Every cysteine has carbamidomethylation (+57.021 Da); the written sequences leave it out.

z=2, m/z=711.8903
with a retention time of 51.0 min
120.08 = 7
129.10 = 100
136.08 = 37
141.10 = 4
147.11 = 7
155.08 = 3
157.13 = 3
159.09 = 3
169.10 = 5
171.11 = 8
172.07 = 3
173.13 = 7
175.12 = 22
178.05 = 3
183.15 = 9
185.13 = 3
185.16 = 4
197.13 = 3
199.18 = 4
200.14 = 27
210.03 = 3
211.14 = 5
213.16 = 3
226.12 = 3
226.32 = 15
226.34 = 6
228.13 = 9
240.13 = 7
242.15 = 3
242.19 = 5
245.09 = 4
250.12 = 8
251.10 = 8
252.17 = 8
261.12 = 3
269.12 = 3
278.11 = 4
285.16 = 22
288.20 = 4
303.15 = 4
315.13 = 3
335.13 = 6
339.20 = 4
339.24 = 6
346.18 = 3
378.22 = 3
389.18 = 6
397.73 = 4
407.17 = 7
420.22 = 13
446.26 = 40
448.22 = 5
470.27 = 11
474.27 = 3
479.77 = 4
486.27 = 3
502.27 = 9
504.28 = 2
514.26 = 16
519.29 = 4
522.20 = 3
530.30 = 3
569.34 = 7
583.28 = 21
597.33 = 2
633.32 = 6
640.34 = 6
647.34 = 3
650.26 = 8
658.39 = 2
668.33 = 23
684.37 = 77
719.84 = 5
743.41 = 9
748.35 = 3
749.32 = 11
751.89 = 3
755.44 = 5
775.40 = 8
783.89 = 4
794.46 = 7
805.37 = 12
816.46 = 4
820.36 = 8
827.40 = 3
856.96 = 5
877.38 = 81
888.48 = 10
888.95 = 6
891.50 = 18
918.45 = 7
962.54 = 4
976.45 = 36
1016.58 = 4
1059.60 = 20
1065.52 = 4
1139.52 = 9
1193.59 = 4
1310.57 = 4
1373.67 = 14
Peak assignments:
| m/z | ion |
|---|---|
| 136.08 | Y immonium |
| 173.13 | a2 |
| 175.12 | y1 |
| 346.18 | b3-18 |
| 397.73 | y7^2 |
| 446.26 | y8^2 |
| 470.27 | y4 |
| 514.26 | b5-18 |
| 530.30 | y10^2 |
| 569.34 | y5 |
| 794.46 | y7 |
| 891.50 | y8 |
| 962.54 | y9 |
| 1059.60 | y10 |
Top hit: VTYPAPPQVPPTR - confident
Molecular formula: C66H103N17O18
Mass error: -0.5 ppm
Cleavages seen: 7 of 12
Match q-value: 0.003
Protein's organism: Rattus norvegicus
Observed mass: 1421.766 Da
Residues whose order the peaks leave open: V1-Y3, P7-Q8, P10-T12
Probably mixed in: NLKPIKPM(+15.99)QFLGDEETVR, charge 3, m/z 711.04; its peaks: b2 228.13, y4 504.28, y5 633.32, y6 748.35, y7 805.37, y8 918.45, y9 1065.52, y10 1193.59

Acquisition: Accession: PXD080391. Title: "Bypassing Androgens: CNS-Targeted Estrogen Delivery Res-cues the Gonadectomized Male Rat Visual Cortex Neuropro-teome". In terms of species, the sample is from Rattus norvegicus. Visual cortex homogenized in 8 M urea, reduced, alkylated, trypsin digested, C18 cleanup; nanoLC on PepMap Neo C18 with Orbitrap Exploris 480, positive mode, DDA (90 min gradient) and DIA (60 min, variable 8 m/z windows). Experimental condition: strain: Brown Norway; material: visual cortex. The protease used was trypsin. Spectra were acquired on Orbitrap Exploris 480.